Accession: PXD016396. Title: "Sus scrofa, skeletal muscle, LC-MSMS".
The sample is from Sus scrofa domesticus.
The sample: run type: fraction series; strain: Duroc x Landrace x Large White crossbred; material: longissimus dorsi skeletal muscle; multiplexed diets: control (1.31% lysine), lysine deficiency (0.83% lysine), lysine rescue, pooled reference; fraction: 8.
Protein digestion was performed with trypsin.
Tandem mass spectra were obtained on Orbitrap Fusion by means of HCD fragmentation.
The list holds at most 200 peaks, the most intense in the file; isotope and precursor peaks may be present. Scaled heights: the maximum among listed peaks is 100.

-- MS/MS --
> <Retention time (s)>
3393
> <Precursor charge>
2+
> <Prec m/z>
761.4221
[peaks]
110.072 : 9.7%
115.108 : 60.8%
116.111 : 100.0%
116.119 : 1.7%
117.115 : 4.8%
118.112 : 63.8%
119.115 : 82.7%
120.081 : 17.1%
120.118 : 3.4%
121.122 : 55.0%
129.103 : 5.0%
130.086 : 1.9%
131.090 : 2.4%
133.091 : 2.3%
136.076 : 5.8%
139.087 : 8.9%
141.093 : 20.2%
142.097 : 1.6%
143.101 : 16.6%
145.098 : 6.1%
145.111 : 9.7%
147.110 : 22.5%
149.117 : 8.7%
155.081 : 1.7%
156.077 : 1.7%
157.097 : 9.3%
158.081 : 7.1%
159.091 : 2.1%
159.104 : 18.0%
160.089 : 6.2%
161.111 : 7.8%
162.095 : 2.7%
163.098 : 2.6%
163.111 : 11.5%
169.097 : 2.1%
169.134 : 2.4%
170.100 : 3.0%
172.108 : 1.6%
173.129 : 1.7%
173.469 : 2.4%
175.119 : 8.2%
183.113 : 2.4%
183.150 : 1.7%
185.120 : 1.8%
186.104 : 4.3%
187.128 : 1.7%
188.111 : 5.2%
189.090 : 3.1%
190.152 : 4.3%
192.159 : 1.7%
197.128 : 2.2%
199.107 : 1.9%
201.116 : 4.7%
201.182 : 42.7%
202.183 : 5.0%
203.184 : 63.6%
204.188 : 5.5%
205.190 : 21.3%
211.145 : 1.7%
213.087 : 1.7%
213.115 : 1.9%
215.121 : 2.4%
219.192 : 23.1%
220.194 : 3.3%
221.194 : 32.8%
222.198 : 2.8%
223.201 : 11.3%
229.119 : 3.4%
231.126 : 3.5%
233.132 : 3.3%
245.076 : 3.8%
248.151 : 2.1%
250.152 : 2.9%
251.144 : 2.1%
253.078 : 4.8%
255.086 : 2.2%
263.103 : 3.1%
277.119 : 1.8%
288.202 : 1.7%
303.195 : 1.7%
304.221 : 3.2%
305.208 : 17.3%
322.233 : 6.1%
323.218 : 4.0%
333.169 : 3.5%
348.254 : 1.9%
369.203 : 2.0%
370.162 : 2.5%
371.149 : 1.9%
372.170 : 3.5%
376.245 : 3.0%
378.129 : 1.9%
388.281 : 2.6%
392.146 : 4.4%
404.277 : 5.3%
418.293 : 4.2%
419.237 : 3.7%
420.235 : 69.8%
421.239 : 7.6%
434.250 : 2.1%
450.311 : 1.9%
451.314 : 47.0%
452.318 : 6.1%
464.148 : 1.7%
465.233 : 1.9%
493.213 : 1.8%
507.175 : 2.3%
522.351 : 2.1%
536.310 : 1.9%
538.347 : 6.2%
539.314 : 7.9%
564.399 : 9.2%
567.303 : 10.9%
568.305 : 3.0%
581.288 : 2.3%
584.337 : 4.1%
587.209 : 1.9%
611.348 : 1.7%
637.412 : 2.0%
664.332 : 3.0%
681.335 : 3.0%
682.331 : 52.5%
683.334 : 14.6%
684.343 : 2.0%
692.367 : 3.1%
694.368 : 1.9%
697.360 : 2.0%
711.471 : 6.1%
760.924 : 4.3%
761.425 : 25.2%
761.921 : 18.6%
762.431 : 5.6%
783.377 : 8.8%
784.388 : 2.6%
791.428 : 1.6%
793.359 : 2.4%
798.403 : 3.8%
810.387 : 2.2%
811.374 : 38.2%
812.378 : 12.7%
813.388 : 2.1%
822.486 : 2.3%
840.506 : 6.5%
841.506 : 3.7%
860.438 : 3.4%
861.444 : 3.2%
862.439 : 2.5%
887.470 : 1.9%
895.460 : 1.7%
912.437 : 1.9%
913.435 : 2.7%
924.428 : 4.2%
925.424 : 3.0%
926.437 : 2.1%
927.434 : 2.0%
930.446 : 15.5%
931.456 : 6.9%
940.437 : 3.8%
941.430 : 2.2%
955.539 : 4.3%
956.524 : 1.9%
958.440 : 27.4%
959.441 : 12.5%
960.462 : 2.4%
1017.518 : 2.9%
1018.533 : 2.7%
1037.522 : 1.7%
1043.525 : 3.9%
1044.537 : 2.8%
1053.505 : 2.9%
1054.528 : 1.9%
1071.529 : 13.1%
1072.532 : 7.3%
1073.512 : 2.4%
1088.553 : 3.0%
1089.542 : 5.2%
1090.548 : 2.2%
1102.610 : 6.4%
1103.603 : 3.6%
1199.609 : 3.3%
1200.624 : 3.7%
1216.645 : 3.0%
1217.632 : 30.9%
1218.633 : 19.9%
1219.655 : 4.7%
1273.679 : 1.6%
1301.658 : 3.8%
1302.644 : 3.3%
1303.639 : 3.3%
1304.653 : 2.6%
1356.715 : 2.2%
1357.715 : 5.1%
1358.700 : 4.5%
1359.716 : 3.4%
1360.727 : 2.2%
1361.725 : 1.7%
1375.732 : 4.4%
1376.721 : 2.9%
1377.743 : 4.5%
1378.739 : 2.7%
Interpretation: (itraq8)-DFDEFLK(itraq8)
ID confidence: 99%
Alternatives: n/a
Modifications: an iTRAQ 8-plex tag on the N-terminus and an iTRAQ 8-plex tag on K7 | Calculated mass: 1520.8336 Da | Precursor error: -2.6 ppm | Neutral mass: 1520.830 Da | Peptide ends: one end was not made by the enzyme
Annotated peaks: 115.108 [tag reporter]; 116.111 [tag reporter]; 116.119 [tag reporter]; 117.115 [tag reporter]; 118.112 [tag reporter]; 119.115 [tag reporter]; 120.118 [tag reporter]; 121.122 [tag reporter]; 392.146 [int FDE]; 420.235 [b1]; 421.239 [b1 isotope]; 451.314 [y1]; 452.318 [y1 isotope]; 539.314 [a2]; 564.399 [y2]; 567.303 [b2]; 568.305 [b2 isotope]; 664.332 [b3-H2O]; 682.331 [b3]; 683.334 [b3 isotope]; 684.343 [b3 2nd isotope]; 711.471 [y3]; 761.425 [p 2+]; 761.921 [p 2+ isotope]; 783.377 [a4]; 793.359 [b4-H2O]; 811.374 [b4]; 812.378 [b4 isotope]; 813.388 [b4 2nd isotope]; 822.486 [y4-H2O]; 840.506 [y4]; 841.506 [y4 isotope]; 930.446 [a5]; 931.456 [a5 isotope]; 940.437 [b5-H2O]; 955.539 [y5]; 958.440 [b5]; 959.441 [b5 isotope]; 1043.525 [a6]; 1044.537 [a6 isotope]; 1053.505 [b6-H2O]; 1071.529 [b6]; 1072.532 [b6 isotope]; 1102.610 [y6]